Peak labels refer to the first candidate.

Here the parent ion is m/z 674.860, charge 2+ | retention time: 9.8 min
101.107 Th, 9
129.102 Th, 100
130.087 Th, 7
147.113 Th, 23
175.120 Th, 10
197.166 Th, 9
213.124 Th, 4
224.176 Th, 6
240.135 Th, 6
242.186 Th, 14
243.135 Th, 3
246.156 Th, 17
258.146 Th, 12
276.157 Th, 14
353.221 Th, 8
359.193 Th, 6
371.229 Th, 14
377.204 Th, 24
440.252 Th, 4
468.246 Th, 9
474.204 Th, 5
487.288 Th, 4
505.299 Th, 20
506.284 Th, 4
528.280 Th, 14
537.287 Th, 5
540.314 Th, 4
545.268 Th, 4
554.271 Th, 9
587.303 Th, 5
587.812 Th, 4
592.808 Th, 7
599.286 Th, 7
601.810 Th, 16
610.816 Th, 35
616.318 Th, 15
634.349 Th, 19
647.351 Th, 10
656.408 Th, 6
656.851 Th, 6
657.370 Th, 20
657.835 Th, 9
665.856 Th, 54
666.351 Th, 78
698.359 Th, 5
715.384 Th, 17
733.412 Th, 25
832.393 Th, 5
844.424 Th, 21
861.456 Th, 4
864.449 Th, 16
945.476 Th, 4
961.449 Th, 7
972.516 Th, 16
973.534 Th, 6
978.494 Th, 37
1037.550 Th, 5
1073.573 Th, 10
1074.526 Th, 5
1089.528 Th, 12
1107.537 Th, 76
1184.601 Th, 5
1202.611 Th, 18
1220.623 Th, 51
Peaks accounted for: y1 147.11, y2 276.16, y3 377.20, y4 505.30, y5 634.35, y6 733.41, y7 864.45, y8 978.49, y9 1107.54, y9++ 554.27, y10 1220.62, y10++ 610.82, b2 242.19, b3 371.23, b5 616.32, b6 715.38, b7 844.42, b8 972.52, b9 1073.57, b9++ 537.29, b10 1202.61, b10++ 601.81, y1-H2O 129.10, y1-NH3 130.09, y2-H2O 258.15, y3-H2O 359.19, y4-H2O 487.29, y9-H2O 1089.53, y9-H2O++ 545.27, b2-H2O 224.18, b3-H2O 353.22, b4-NH3 468.25, b5-NH3 599.29, b6-NH3 698.36, b9-H2O++ 528.28, b10-H2O 1184.60, b10-H2O++ 592.81, a1 101.11, precursor-H2O++ 665.86, precursor-NH3++ 666.35, internal LE 243.14, internal ENMV 474.20
Match: KLENMVEKTEK
Estimated confidence: 0.99
PTMs: none | Calculated mass: 1347.7068 Da | Taxon: Methanococcus maripaludis | Observed mass: 1347.705 Da | Stretches of unproven order: none

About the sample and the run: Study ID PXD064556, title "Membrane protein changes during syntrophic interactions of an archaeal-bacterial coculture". Species listed for the study: Nitratidesulfovibrio vulgaris str. Hildenborough and Methanococcus maripaludis S2. The digest was prepared with trypsin. MS instrument: Orbitrap Exploris 480 | fragmentation: HCD.